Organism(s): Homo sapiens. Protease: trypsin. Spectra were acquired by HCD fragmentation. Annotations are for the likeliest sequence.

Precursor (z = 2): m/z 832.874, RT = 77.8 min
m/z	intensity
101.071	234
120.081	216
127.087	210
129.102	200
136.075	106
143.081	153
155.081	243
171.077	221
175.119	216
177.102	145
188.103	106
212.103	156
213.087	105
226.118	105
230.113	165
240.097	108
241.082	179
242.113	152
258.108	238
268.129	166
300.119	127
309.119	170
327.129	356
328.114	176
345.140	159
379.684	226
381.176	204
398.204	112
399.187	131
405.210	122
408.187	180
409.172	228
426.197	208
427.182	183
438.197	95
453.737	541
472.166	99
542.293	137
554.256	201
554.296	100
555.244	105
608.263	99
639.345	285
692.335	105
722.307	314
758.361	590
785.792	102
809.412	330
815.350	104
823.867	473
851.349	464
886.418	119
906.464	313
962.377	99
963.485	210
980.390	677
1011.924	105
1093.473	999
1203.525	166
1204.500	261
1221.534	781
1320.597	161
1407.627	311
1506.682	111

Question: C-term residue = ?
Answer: Residue: arginine (R).

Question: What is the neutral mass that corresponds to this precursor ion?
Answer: 1663.733 Da, found by subtracting 1.00728 from the m/z and multiplying the difference by 2.

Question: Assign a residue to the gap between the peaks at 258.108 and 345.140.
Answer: Taking the difference yields 87.032, in agreement with serine (S), residue mass 87.032.

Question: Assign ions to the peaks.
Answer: 175.119 [y1 +R], 608.263 [y4 +C[+57.0215]LC[+57.0215]], 722.307 [y5 +N], 851.349 [y6 +E], 980.390 [y7 +E], 1093.473 [y8 +L], 1221.534 [y9 +Q], 1320.597 [y10 +V], 1407.627 [y11 +S], 258.108 [b2 +QE], 345.140 [b3 +S], 962.377 [y7-18], 1203.525 [y9-18], 1204.500 [y9-17], 240.097 [b2-18], 241.082 [b2-17], 327.129 [b3-18], 328.114 [b3-17], 426.197 [b4-18], 427.182 [b4-17], 554.256 [b5-18], 555.244 [b5-17], 101.071 [a1], 230.113 [a2], 823.867 [p-18(2+)]

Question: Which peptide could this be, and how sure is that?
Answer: QESVQLEENC[+57.0215]LC[+57.0215]R, 99%

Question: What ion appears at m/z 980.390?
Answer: m/z 980.390: y7, the last 7 residues (EENCLCR), charge 1+.

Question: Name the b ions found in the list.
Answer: b2 and b3.